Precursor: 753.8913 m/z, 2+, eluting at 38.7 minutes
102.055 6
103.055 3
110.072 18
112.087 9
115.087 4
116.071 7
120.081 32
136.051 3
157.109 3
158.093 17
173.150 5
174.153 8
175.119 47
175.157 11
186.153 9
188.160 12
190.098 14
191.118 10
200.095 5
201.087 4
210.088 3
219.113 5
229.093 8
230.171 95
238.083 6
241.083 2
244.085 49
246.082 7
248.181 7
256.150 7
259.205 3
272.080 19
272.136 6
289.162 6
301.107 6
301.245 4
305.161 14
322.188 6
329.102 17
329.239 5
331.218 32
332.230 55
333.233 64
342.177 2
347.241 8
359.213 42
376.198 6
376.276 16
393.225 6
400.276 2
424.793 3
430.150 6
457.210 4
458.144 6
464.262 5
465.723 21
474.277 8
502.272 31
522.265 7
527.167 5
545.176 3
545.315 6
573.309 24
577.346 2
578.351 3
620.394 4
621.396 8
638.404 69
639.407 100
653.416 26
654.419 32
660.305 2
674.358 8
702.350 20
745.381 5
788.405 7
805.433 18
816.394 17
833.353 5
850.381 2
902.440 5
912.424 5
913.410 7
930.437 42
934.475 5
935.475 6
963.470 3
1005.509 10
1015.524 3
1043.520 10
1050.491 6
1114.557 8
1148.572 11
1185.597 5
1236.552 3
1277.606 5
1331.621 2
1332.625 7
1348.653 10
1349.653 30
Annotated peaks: y1 175.119; y2 322.188; y3 393.225; y4 464.262; y5 577.346; y7 805.433; y8 934.475; y9 1005.509; y10 1148.572; b1 359.213; b2 502.272; b3 573.309; b4 702.350; b5 816.394; b6 930.437; b7 1043.520; b8 1114.557; b9 1185.597; y1-H2O 157.109; y1-NH3 158.093; y2-NH3 305.161; y3-NH3 376.198; y6-NH3 674.358; y7-NH3 788.405; b6-H2O 912.424; b6-NH3 913.410; a1 331.218; a2 474.277; a3 545.315; a6 902.440; a7 1015.524; prec-NH3^2+ 745.381; int NNL 342.177; imm(E) 102.055; imm(R-NH3) 112.087; imm(F) 120.081; intact tag 230.171
Candidate peptides:
- (+229.16)-EE(+14.02)AENNLAAFR, probability 0.90
Molecular formula: C62[13C]4H104N17[15N]O22
Mass error: +0.2 ppm
Matched intensity: 42%
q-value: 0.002
Protein: Desmin (Des, P31001)
Taxon: Mus musculus
Measured neutral mass: 1505.768 Da

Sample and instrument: Biological source: Mus musculus. Conditions of this sample: strain: C57BL/6 background; material: tibialis anterior muscle; health: mixed: healthy and Duchenne muscular dystrophy models; multiplexed genotypes: wild type, mdx, mdx52 (3 mice each); fraction: IEF fraction 45. Enzymatic digestion was performed using trypsin. Fragmentation was carried out by HCD, with Q Exactive as the instrument.